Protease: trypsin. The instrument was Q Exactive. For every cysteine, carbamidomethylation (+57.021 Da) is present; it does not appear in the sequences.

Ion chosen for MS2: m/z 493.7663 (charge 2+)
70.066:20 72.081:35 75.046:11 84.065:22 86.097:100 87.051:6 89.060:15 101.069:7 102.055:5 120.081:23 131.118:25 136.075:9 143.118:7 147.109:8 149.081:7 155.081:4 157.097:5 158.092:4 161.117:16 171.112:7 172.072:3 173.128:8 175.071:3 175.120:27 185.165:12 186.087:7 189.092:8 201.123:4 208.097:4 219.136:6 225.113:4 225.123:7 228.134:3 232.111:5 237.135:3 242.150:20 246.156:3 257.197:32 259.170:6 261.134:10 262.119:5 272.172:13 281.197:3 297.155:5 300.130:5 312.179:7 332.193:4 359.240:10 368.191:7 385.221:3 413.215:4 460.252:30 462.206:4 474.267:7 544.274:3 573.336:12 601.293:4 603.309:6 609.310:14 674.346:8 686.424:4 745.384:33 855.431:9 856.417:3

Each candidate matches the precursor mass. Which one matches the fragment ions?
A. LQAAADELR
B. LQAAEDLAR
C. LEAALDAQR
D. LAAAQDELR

Option B. How many b and y ions match? 5 for A, 8 for B, 1 for C and 1 for D.

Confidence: very high, 99%
Assigned peaks: 86.097 immonium L/I, 101.069 immonium Q, 102.055 immonium E, 158.092 y1-NH3, 175.120 y1, 225.123 b2-NH3, 242.150 b2, 246.156 y2, 359.240 y3, 474.267 y4, 603.309 y5, 674.346 y6, 745.384 y7, 855.431 y8-H2O, 856.417 y8-NH3